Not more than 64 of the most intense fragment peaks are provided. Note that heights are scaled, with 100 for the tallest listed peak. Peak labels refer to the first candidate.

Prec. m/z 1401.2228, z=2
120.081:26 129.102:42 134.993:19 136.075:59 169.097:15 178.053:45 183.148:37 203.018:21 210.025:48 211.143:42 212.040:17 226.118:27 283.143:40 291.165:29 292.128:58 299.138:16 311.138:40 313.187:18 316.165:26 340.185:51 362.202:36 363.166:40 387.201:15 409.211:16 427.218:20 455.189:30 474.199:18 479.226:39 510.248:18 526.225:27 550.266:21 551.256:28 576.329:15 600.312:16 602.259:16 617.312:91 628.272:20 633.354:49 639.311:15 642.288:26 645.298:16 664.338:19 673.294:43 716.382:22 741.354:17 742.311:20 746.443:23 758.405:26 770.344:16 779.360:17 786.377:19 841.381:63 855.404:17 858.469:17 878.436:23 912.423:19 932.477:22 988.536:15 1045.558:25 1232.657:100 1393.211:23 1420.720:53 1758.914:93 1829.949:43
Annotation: y_3 291.165, y_4 362.202, y_6 576.329, y_7 633.354, y_8 746.443, y_10 988.536, y_12 1232.657, y_14 1420.720, y_17 1758.914, y_18 1829.949, b_2 311.138, b_3 474.199, b_4 602.259, b_5 673.294, b_6 786.377, y_1-18 129.102, y_15-18^2+ 758.405, b_7-18 855.404, a_2 283.143, a_5 645.298, QAL internal 313.187, YQA internal 363.166, YYQ internal 455.189, YYQA internal 526.225, PFNQL internal 600.312, imm(F) 120.081, imm(Y) 136.075
Candidates:
1. FYYQALSVAPQIGMPFNQLGTLAGSK	99%
Mods: none | Monoisotopic mass: 2800.4258 Da | Precursor error: +1.9 ppm | Matched intensity: 48% | Backbone bonds with an ion: 15 of 25 | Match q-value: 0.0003 | Neutral mass: 2800.431 Da | Residues the ladder does not order: F1-Y2, S7-V8, P10-I12, G13-M14, P15-F16, N17-Q18, T21-L22, G24-K26

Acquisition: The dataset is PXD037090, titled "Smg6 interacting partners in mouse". The sample was obtained from Mus musculus. Experimental condition: material: testis lysate; treatment: immunoprecipitation with anti-SMG7. Proteolytic enzyme: trypsin. The mass spectrometer used was LTQ Orbitrap Elite, with HCD as the fragmentation method.